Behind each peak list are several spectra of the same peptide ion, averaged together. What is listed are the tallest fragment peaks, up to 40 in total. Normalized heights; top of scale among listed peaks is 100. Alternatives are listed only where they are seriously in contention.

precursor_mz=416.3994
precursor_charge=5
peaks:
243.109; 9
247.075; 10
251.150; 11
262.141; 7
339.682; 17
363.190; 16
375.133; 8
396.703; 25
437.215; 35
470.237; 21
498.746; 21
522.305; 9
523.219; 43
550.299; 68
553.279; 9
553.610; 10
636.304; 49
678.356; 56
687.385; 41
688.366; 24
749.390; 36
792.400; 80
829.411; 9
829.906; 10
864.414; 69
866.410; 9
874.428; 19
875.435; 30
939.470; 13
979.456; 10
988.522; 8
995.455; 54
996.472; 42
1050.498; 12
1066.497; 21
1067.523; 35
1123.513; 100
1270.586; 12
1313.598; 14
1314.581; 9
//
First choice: HLDAIQNFGAM(+15.99)DILC(+57.02)TDK (prob. 0.99)
Modified residues: oxidation on M11 and carbamidomethylation on C15
Chemical formula: C88H140N24O30S2
Share of listed intensity explained: 60%
Bond coverage: 14 of 17
From protein: Magnesium-transporting ATPase, P-type 1 (mgtA, P0ABB8)
Location: 357-374
Organism: Escherichia coli
Order not shown by the fragments: H1-L2, D3-A4, D17-K18
What each peak is:
m/z 243.109: int(QN)
m/z 251.150: b2
m/z 262.141: y2
m/z 339.682: b6++
m/z 363.190: y3
m/z 396.703: b7++
m/z 437.215: b4
m/z 470.237: b8++
m/z 498.746: b9++
m/z 522.305: a5
m/z 523.219: y4
m/z 550.299: b5
m/z 636.304: y5
m/z 678.356: b6
m/z 749.390: y6
m/z 792.400: b7
m/z 864.414: y7
m/z 939.470: b8
m/z 979.456: b9-NH3
m/z 1050.498: b10-NH3
m/z 1067.523: b10

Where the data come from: The specimen is from Escherichia coli. MS2 fragmentation method: HCD.